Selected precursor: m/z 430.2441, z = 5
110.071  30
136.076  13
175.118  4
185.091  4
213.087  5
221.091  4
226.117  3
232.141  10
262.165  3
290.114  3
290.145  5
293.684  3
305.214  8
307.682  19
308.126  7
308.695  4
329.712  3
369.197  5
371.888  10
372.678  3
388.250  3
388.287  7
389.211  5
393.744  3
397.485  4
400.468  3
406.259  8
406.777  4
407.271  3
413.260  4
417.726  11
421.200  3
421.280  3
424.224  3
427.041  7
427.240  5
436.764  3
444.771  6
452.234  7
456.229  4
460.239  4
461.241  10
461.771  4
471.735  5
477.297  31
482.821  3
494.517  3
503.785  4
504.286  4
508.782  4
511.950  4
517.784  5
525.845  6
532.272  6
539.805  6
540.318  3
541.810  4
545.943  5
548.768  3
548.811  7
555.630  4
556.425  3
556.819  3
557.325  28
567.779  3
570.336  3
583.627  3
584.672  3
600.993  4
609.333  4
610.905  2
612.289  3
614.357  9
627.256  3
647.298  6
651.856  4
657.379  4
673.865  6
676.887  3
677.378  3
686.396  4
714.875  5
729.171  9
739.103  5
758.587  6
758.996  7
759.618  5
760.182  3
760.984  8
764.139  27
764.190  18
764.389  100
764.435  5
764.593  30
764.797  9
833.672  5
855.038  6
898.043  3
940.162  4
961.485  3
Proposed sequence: [TMTpro]-TAHYGSLPQK[TMTpro]SHGR
Assignment confidence: very strong, 99%
Competing matches: none in contention
Molecular formula: C82[13C]14H153N25[15N]4O26; Precursor mass error: -2.4 ppm; Share of listed intensity explained: 34%; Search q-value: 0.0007; Source protein: Myelin basic protein (MBP, P02686); Neutral mass: 2146.184 Da; Residues the ladder does not order: P8-Q9
Fragment ions: 110.071 imm. H; 136.076 imm. Y; 175.118 y1; 232.141 y2; 305.214 tag ion; 307.682 b3(2+); 369.197 y3; 371.888 y7(3+); 389.211 b4(2+); 406.259 b1; 417.726 b5(2+); 444.771 y5(2+); 452.234 b6-H2O(2+); 456.229 y4; 461.241 b6(2+); 477.297 b2; 508.782 b7-H2O(2+); 511.950 y11(3+); 517.784 b7(2+); 548.811 y7-NH3(2+); 557.325 y7(2+); 614.357 b3; 657.379 y9(2+); 676.887 y10-H2O(2+); 677.378 y10-NH3(2+)

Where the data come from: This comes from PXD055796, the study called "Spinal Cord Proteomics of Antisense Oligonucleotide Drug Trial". Taxonomy: Homo sapiens. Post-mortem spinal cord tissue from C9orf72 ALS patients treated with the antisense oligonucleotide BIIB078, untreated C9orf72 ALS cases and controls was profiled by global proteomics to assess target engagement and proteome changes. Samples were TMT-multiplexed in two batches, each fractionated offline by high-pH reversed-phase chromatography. Recorded for this sample: run type: fraction series; material: spinal cord tissue; extract: high-pH reversed-phase peptide fraction; fraction: 06. Peptides were produced with trypsin as the protease. Mass spectrometer Orbitrap Astral, fragmentation HCD.